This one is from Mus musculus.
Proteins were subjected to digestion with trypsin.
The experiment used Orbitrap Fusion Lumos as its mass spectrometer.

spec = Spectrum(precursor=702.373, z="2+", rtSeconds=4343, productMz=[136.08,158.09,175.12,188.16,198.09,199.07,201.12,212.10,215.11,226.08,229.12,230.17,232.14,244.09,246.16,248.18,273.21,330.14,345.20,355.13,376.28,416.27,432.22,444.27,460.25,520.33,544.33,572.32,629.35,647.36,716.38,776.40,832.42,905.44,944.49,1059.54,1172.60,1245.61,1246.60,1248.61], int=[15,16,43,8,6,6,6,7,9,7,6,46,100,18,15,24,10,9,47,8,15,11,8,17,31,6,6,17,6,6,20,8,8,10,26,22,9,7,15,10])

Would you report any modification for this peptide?
Yes, this peptide has a TMT 6/10/11-plex tag on the N-terminus.

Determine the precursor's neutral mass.
In daltons, 1402.731, from (m/z − 1.00728) × 2.

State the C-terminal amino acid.
R, that is, arginine.

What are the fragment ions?
232.14,y2
345.20,b1
230.17,tag ion
175.12,y1
460.25,y4
944.49,b7
1059.54,y10
716.38,b5
572.32,b3
444.27,b2
158.09,y1-NH3
416.27,a2
1172.60,b9
215.11,y2-NH3
330.14,y3-NH3
832.42,y8
229.12,internal-LD
629.35,b4
201.12,internal-SL
544.33,a3

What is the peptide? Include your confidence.
[+229.1629]-DVQGSLDLDGR
Confidence: 99%

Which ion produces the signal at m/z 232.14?
mz=232.14; ion=y2; description=the last 2 residues (GR), charge 1+

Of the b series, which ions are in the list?
b1, b2, b3, b4, b5, b7 and b9.

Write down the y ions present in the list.
y1, y2, y4, y8 and y10.